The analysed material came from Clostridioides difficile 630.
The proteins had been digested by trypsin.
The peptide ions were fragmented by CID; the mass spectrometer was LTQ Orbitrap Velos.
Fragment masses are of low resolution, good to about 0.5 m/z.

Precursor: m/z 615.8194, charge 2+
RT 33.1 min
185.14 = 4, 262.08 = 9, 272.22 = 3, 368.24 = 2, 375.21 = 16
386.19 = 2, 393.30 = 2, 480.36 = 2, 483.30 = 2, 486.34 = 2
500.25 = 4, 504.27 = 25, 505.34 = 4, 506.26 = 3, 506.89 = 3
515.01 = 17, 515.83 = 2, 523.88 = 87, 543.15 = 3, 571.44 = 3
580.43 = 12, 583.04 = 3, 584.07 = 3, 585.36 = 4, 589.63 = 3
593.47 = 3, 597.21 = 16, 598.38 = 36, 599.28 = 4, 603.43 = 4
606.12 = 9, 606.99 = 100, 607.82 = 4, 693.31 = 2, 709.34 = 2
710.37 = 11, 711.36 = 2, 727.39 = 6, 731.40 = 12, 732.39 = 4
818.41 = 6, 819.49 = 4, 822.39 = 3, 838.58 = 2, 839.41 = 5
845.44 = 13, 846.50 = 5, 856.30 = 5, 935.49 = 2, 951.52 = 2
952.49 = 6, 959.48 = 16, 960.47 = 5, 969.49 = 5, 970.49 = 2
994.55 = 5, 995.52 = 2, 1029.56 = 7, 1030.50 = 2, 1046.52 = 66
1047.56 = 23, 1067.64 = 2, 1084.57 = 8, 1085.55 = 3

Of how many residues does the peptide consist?
Residues: 11.

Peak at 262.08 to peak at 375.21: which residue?
The difference is 113.13, which corresponds to leucine or isoleucine (L/I), residue mass 113.08.

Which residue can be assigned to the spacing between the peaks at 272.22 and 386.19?
That is a gap of 113.97, so it matches asparagine (N) (residue mass 114.04).

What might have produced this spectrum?
1. ALSNNNIELDK (confidence 0.99)

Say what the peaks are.
262.08  y_2
375.21  y_3
504.27  y_4
731.40  y_6
845.44  y_7
959.48  y_8
480.36  y_8^2
1046.52  y_9
523.88  y_9^2
580.43  y_10^2
185.14  b_2
272.22  b_3
386.19  b_4
500.25  b_5
727.39  b_7
856.30  b_8
969.49  b_9
1084.57  b_10
1029.56  y_9-NH3
515.01  y_9-H2O^2
368.24  b_4-H2O
483.30  b_5-NH3
597.21  b_6-NH3
709.34  b_7-H2O
710.37  b_7-NH3
839.41  b_8-NH3
951.52  b_9-H2O
952.49  b_9-NH3
606.99  precursor-H2O^2
505.34  y_4 isotope
711.36  b_7-NH3 isotope
732.39  y_6 isotope
846.50  y_7 isotope
960.47  y_8 isotope
970.49  b_9 isotope
1030.50  y_9-NH3 isotope
1047.56  y_9 isotope
1085.55  b_10 isotope

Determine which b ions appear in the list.
b2, b3, b4, b5, b7, b8, b9 and b10.

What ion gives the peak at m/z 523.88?
m/z 523.88 is due to y_9^2, that is, the last 9 residues (SNNNIELDK), charge 2+.

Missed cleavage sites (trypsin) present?
No missed cleavages.